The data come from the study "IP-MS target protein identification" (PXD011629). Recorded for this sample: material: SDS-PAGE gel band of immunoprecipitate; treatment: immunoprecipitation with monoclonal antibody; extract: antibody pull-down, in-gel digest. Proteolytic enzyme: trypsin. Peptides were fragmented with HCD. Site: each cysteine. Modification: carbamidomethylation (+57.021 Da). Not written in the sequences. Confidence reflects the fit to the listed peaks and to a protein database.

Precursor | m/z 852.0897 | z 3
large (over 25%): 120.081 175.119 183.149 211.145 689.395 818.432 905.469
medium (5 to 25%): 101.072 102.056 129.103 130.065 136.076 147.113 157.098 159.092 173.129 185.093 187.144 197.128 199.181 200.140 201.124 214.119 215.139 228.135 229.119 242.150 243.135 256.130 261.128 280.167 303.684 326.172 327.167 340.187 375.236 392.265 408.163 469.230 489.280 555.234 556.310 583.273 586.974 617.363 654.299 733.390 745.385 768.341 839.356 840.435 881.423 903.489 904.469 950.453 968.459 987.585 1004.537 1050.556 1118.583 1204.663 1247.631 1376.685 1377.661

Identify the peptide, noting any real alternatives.
M(+15.99)LM(+15.99)FVNISPLEENVSESLNSLR
Estimated confidence: secure

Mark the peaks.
[(905.469, "y8"), (120.081, "imm F"), (689.395, "y6"), (818.432, "y7"), (175.119, "y1"), (183.149, "internal-PL-CO"), (211.145, "internal-PL"), (1118.583, "y10"), (583.273, "internal-PLEEN"), (340.187, "internal-PLE"), (768.341, "b6"), (1004.537, "y9"), (968.459, "b8"), (408.163, "b3"), (654.299, "b5"), (489.280, "y4"), (185.093, "internal-SP"), (261.128, "b2"), (745.385, "y13^2+"), (243.135, "internal-LE"), (197.128, "b2-CH4SO"), (1247.631, "y11"), (201.124, "internal-IS"), (950.453, "b8-H2O"), (228.135, "internal-NI"), (469.230, "internal-PLEE"), (555.234, "b4"), (881.423, "b7"), (157.098, "internal-SP-CO"), (375.236, "y3"), (173.129, "internal-IS-CO"), (214.119, "internal-VN"), (102.056, "imm E"), (200.140, "internal-NI-CO"), (215.139, "internal-LE-CO")]

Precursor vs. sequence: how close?
theoretical_mz=852.0891; error=+0.7 ppm.

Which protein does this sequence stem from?
Kinesin-like protein KIFC1 (KIFC1, Q9BW19, Homo sapiens), residues 634 to 655.

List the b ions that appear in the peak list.
b2, b3, b4, b5, b6, b7 and b8.

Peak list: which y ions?
y1, y3, y4, y6, y7, y8, y9, y10, y11 and y13.